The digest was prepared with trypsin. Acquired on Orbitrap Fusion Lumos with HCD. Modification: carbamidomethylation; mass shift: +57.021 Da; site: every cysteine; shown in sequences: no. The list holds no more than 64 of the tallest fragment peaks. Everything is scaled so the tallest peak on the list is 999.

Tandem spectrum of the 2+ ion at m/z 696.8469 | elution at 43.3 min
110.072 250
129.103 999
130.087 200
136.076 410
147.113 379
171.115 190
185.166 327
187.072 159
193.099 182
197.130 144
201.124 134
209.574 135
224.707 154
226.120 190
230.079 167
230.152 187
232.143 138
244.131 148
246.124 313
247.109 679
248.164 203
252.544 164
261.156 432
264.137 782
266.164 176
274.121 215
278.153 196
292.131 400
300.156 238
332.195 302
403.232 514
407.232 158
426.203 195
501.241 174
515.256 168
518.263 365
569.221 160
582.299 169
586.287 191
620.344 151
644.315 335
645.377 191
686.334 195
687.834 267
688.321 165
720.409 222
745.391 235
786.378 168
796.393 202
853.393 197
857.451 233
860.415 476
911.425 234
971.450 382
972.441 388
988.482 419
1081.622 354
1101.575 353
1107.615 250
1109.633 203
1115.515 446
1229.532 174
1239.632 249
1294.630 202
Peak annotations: 147.11 (y1+), 261.16 (y2+), 332.20 (y3+), 403.23 (y4+), 518.26 (y5+), 745.39 (y7+), 860.42 (y8+), 988.48 (y9+), 1101.58 (y10+), 292.13 (b2+), 129.10 (y1-H2O+), 130.09 (y1-NH3+), 244.13 (y2-NH3+), 501.24 (y5-NH3+), 971.45 (y9-NH3+), 274.12 (b2-H2O+), 515.26 (b4-H2O+), 972.44 (b8-H2O+), 1115.52 (b10-NH3+), 1229.53 (b11-NH3+), 264.14 (a2+), 687.83 (precursor-H2O++), 688.32 (precursor-NH3++), 187.07 (int DA), 230.08 (int DN), 300.16 (int IDA), 136.08 (immonium Y)
Proposed peptide: QYIQDNIDAANK
Est. probability: 99%
Mods: none; Precursor error: +8.0 ppm; Matched intensity: 54%; Bond coverage: 9 of 11; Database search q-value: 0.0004; Measured neutral mass: 1391.679 Da